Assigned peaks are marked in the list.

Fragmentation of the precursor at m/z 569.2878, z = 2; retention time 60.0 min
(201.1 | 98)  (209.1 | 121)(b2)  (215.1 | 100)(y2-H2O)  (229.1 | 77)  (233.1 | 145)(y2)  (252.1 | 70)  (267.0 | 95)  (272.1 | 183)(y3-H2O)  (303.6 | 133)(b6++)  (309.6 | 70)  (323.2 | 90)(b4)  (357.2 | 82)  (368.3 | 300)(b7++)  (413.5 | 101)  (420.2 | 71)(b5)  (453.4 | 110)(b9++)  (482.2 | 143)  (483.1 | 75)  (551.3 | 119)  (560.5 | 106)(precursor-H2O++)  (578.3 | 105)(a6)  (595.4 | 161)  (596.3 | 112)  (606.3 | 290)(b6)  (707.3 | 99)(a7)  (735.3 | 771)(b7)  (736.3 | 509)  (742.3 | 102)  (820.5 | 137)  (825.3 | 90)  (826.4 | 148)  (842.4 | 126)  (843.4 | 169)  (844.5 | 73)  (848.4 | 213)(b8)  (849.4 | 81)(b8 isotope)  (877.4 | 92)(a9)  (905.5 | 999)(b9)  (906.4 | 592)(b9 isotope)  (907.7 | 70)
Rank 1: HAGGPWELGLT (0.99)
Formula: C52H76N14O15; Theoretical neutral mass: 1136.5615 Da; Matched intensity: 64%; Backbone bonds with an ion: 7 of 10; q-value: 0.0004; Measured neutral mass: 1136.561 Da

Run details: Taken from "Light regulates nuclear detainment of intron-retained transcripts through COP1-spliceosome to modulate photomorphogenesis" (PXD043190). Species of origin: Arabidopsis thaliana. Sample conditions: genotype: DCS6 overexpression (YFP tag); treatment: immunoprecipitation bait DCS6 (YFP tag). enzyme=trypsin. Acquisition: HCD on Orbitrap Fusion. Fragment tolerance: 0.5 m/z.